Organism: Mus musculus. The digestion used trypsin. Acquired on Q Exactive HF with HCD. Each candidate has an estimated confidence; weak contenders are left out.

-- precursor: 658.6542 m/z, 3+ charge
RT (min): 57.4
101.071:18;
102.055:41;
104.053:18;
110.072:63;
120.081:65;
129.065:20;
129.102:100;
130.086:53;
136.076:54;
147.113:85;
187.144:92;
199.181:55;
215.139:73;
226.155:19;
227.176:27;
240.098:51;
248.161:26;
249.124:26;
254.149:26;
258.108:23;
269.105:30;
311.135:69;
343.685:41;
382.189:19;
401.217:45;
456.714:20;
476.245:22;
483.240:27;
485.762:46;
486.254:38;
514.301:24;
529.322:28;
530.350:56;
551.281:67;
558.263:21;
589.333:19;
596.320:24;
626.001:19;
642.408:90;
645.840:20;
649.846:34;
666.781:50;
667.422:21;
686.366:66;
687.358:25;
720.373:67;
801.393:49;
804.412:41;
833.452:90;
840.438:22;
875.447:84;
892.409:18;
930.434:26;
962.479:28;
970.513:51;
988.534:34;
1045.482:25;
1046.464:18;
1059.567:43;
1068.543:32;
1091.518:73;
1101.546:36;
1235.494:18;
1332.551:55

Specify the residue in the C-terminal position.
K = lysine.

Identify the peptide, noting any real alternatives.
KPGVFIPSCDEDGYYRK
P(correct): 99%

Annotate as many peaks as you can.
147.113 is y1; 686.366 is y5; 343.685 is y5 2+; 801.393 is y6; 930.434 is y7; 1235.494 is y10; 1332.551 is y11; 666.781 is y11 2+; 226.155 is b2; 529.322 is b5; 642.408 is b6; 129.102 is y1-H2O; 130.086 is y1-NH3; 456.714 is y7-H2O 2+; 254.149 is internal-PGV; 401.217 is internal-PGVF; 514.301 is internal-PGVFI; 102.055 is Imm-E; 120.081 is Imm-F; 136.076 is Imm-Y
Likely interfering peptide: TIMHLMINNTK, 2+, precursor 658.35. Ions: 215.139 is b2; 248.161 is y2; 476.245 is y4; 483.240 is b4; 589.333 is y5; 596.320 is b5; 720.373 is y6; 833.452 is y7; 970.513 is y8